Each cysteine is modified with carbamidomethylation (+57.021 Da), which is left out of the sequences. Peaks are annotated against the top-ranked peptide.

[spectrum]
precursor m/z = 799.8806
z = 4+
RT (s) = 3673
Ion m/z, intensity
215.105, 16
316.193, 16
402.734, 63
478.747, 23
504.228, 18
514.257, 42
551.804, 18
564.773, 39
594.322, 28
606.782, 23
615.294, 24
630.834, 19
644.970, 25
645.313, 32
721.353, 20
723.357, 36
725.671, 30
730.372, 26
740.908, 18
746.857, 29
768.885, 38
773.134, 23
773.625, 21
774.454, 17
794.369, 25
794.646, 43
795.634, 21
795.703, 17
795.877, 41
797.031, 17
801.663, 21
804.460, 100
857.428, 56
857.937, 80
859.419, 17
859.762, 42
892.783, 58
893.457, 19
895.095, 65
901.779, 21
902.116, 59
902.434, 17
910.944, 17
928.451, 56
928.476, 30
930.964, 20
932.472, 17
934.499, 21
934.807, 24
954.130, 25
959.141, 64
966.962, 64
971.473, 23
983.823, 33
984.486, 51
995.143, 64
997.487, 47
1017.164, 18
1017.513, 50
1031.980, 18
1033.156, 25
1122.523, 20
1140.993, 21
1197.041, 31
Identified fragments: 594.322 [y5], 804.460 [y7 +PL], 402.734 [y7++], 910.944 [y16++], 984.486 [y17++ +F], 895.095 [y23+++], 1033.156 [y27+++], 215.105 [b2 +VD], 514.257 [b5 +AEV], 478.747 [b8++ +WKQ], 564.773 [b10++ +GD], 615.294 [b11++ +T], 1197.041 [b21++], 902.434 [y16-NH3++], 606.782 [b11-NH3++], 795.634 [prec-NH3++++]
Ranking: {"VDAEVWKQGDTFSCM[Dioxidation]VGHEALPLAFTQK": 0.35}
Neutral mass: 3195.493 Da

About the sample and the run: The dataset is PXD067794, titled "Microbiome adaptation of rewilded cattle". The sample comes from Bos taurus. Conditions of this sample: material: feces; setting: rewilded free-ranging herd, forest and coastal foraging; extract: microbial cell protein, in-gel tryptic digest. Digestion was done with trypsin. The data come from timsTOF Pro.